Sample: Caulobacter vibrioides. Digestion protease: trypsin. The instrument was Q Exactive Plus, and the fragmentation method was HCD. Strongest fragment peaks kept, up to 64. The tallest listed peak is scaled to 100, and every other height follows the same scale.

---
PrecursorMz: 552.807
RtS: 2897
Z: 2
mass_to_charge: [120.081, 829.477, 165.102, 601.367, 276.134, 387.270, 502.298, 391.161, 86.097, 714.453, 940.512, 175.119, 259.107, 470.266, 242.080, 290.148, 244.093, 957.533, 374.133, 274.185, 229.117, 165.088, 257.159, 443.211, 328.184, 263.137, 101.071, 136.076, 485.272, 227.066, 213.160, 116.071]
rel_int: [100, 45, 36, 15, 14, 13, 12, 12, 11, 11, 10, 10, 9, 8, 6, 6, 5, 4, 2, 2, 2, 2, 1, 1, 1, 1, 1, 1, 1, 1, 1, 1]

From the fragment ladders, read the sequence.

With m/z 552.807 and charge 2+, the precursor has a neutral mass of 1103.599 Da.

y ladder as read from the C-terminus, with water plus a proton (19.018) as the base:
y1 175.119: +156.101 = R
y2 274.185: +99.066 = V
y3 387.270: +113.085 = L/I
y4 502.298: +115.028 = D
y5 601.367: +99.069 = V
y6 714.453: +113.086 = L/I
y7 829.477: +115.024 = D
y8 957.533: +128.056 = Q
Between the last y ion and the whole peptide (MH+): 147.07 = F

b-ion ladder, read starting at the N-terminus, from a single proton (1.007):
b2 276.134: +275.127 = a mass that would fit F + Q, or K + M(+15.99)
b3 391.161: +115.027 = D

The sequence assigned to this spectrum is FQDLVDIVR, and its computed mass is 1103.598 Da. The masses do not tell L from I, so that choice is not read from the ladders.

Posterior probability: 99%
Ions assigned:
ion	m/z
y1	175.12
y2	274.19
y3	387.27
y4	502.30
y5	601.37
y6	714.45
y7	829.48
y8	957.53
b2	276.13
b3	391.16
y2-NH3	257.16
y4-NH3	485.27
y8-NH3	940.51
y8-H2O 2+	470.27
b2-NH3	259.11
b3-NH3	374.13
internal LV	213.16
internal DL	229.12
internal QD	244.09
internal DLV	328.18
internal DLVD	443.21
imm L/I	86.10
imm Q	101.07
imm F	120.08